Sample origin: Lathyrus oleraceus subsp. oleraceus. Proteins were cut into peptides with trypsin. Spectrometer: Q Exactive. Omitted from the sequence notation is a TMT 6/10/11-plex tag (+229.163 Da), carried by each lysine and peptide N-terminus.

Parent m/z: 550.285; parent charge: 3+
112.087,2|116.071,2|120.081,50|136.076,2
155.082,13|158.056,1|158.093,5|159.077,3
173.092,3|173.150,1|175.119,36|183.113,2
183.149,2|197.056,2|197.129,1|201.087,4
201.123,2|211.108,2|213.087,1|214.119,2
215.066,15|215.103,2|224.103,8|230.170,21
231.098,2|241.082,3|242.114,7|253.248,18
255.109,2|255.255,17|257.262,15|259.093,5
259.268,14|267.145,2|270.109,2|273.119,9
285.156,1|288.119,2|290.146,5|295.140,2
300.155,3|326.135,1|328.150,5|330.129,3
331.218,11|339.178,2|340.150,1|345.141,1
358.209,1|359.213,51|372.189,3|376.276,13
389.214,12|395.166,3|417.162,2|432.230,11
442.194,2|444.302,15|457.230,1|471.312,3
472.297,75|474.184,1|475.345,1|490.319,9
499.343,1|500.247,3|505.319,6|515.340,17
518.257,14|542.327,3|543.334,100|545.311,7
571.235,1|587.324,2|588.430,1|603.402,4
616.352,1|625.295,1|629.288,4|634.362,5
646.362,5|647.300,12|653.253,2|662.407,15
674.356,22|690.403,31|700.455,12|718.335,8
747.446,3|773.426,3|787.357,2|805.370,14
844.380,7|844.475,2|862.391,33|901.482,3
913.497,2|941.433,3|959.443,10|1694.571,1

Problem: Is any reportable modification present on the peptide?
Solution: Yes, specifically deamidation on Q9.

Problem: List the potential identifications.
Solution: {"ELAFPGSAQ[Deamidated]EVDR": "99%"}

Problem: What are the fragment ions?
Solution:
- 543.33: b3
- 472.30: b2
- 359.21: b1
- 120.08: immonium F
- 175.12: y1
- 862.39: y8
- 690.40: b4
- 230.17: tag ion
- 515.34: a3
- 662.41: a4
- 444.30: a2
- 518.26: y4
- 805.37: y7
- 155.08: int. PG
- 389.21: y3
- 647.30: y5
- 331.22: a1
- 959.44: y9
- 273.12: y2-17
- 224.10: int. PGS-18
- 718.34: y6
- 844.38: y8-18
- 242.11: int. PGS
- 158.09: y1-17
- 290.15: y2
- 259.09: int. Q[Deamidated]E
- 629.29: y5-18
- 201.09: int. AQ[Deamidated]
- 241.08: int. Q[Deamidated]E-18
- 159.08: int. SA
- 941.43: y9-18
- 173.09: int. AQ[Deamidated]-28
- 500.25: y4-18
- 330.13: int. AQ[Deamidated]E
- 372.19: y3-17
- 844.48: b6
- 288.12: int. SAQ[Deamidated]
- 913.50: b7-18
- 231.10: int. Q[Deamidated]E-28
- 417.16: int. SAQ[Deamidated]E
- 112.09: immonium R-17
- 215.10: int. VD
- 270.11: int. SAQ[Deamidated]-18
- 442.19: int. PGSAQ[Deamidated]
- 787.36: y7-18
- 571.24: int. PGSAQ[Deamidated]E
- 345.14: int. GSAQ[Deamidated]

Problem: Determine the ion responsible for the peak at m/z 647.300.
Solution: m/z: 647.300 | Ion: y5 | Description: the last 5 residues (QEVDR), charge 1+

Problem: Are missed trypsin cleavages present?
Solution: Missed sites: 0.

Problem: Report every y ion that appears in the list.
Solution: y1, y2, y3, y4, y5, y6, y7, y8 and y9.